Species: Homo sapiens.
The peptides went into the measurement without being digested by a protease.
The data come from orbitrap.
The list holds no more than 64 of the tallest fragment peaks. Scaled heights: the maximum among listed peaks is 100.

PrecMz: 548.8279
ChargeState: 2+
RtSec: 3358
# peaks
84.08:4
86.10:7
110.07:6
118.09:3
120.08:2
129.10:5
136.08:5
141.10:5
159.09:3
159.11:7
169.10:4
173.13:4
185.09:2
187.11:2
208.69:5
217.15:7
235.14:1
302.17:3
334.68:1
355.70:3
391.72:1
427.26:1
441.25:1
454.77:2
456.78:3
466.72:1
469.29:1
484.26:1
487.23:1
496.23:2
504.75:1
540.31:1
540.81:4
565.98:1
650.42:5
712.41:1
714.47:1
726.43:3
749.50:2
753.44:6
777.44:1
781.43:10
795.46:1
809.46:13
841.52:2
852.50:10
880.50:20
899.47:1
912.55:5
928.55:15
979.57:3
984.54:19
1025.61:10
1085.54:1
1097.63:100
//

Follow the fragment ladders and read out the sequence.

The precursor at m/z 548.8279 with charge 2+ has a neutral mass of 1095.641 Da.

With water plus a proton (19.018) as the starting point, the y ladder from the C-terminus reads:
y1 118.09: +99.07 = V
y2 217.15: +99.06 = V
y? 841.52: +624.37 = an unread stretch
y? 928.55: +87.03 = S
y? 1025.61: +97.06 = P
The whole peptide (MH+) lies 71.04 above the last y ion, matching A

For the b series, read from the N-terminus and start from a proton (1.007):
b2 169.10: +168.09 = a mass that would fit A + P
b? 781.43: +612.33 = an unread stretch
b? 880.50: +99.07 = V
b? 979.57: +99.07 = V
From the last b ion to the whole peptide (MH+, less water): 99.07 = V

b 781.43 plus y 841.52 differs from the neutral mass plus two protons by 525.29 = an unread stretch

What the steps support is APS[gap 525.29]VVV; they leave the rest open.

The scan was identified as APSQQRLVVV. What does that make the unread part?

QQRL weighs 525.302, for the gap of 525.29.
Its calculated mass is 1095.640 Da, and the precursor gives 1095.641.

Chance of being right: 0.99
Interpreted peaks:
* 86.10 = imm. L/I
* 118.09 = y1
* 141.10 = a2
* 169.10 = b2
* 217.15 = y2
* 334.68 = b6^2+
* 540.31 = precursor-17^2+
* 753.44 = a7
* 781.43 = b7
* 841.52 = y7
* 880.50 = b8
* 928.55 = y8
* 979.57 = b9
* 1025.61 = y9